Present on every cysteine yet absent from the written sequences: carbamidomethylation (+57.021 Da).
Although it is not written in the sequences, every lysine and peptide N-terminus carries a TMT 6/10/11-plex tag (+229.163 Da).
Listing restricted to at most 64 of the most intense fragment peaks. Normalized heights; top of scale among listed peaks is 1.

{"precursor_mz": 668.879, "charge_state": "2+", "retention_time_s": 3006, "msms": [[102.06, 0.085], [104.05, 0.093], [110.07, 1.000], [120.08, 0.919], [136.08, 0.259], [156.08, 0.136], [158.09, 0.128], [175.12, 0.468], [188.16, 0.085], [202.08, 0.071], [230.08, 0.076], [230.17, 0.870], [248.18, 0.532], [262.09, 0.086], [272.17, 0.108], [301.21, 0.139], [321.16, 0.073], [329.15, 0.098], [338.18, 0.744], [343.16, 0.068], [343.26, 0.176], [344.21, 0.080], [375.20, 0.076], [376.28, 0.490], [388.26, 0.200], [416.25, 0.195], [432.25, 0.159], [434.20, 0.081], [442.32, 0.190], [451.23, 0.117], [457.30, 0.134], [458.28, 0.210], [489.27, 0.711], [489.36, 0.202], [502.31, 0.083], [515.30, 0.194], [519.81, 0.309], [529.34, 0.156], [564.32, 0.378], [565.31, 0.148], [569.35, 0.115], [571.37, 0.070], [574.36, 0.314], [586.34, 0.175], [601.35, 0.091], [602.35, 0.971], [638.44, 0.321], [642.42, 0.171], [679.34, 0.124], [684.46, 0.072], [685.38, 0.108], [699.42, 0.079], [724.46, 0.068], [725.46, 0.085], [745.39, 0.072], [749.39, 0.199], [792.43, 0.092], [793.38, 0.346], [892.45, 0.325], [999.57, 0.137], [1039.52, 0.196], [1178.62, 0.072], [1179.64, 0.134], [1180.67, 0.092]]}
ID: WILLEDYR (0.98)
Formula: C61[13C]4H98N13[15N]O16; Protein: Adenosine deaminase 2 (ADA2, Q9NZK5); Measured neutral mass: 1335.743 Da; Residues whose order the peaks leave open: L4-D6
Fragment assignments: whole tag at 230.17; y2 at 338.18; y1 at 175.12; Y immonium at 136.08; a1 at 388.26; b1 at 416.25; b3 at 642.42; b2 at 529.34; b6 at 999.57; y1-NH3 at 158.09; E immonium at 102.06; y2-NH3 at 321.16

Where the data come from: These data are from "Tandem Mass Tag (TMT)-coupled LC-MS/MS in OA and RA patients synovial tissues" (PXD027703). Sample from Homo sapiens. Quantitative proteomics comparing synovial tissue from rheumatoid arthritis and osteoarthritis patients undergoing joint replacement. Patient samples were pooled into three groups per disease, TMT-labelled, combined into one multiplex and fractionated by high pH reversed phase; each run is one fraction of the mixed sample. Recorded for this sample: run type: fraction series; material: synovial tissue; mixed groups: rheumatoid arthritis pools and osteoarthritis pools; extract: high pH reversed-phase peptide fraction. Digest: trypsin. Recorded with HCD fragmentation (instrument: Q Exactive).